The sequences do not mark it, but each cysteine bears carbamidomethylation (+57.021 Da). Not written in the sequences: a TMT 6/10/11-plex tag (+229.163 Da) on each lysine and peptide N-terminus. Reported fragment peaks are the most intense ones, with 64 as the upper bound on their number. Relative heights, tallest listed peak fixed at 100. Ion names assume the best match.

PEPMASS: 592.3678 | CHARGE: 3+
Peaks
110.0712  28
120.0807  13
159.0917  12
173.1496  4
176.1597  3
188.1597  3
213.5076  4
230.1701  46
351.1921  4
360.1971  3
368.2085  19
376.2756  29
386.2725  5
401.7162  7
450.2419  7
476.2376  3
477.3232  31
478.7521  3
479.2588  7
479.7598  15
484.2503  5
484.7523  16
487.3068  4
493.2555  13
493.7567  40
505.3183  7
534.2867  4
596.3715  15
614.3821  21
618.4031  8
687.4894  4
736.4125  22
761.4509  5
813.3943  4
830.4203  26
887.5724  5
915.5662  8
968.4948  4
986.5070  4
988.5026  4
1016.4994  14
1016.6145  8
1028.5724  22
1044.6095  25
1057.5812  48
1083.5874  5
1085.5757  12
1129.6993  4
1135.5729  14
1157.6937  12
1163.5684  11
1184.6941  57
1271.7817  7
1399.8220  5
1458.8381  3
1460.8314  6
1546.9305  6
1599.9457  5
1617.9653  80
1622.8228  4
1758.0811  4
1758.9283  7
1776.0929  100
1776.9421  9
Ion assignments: 376.2756 -> y1, 505.3183 -> y2, 618.4031 -> y3, 915.5662 -> b5, 1044.6095 -> b6, 1157.6937 -> b7, 1399.8220 -> b9, 487.3068 -> y2-H2O, 687.4894 -> a3, 887.5724 -> a5, 1016.6145 -> a6, 1129.6993 -> a7, 230.1701 -> intact tag
Proposed sequence: GAKAEEILEK
Probability correct: 90%
Alternative assignments: none found
Modified residues: only the fixed ones | Molecular formula: C71[13C]12H142N15[15N]3O23 | Matched intensity: 18% | Order not shown by the fragments: G1-E5

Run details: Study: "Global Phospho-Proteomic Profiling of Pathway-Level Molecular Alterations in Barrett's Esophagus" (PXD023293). Organism: Homo sapiens. Conditions of this sample: material: esophageal biopsy; multiplexed: Barrett's esophagus, paired adjacent normal and non-Barrett's control biopsies. Cleavage enzyme: trypsin. Recorded on Q Exactive HF-X. The peak lists were processed by MaxQuant, which moves fragments of known charge to their 1+ m/z.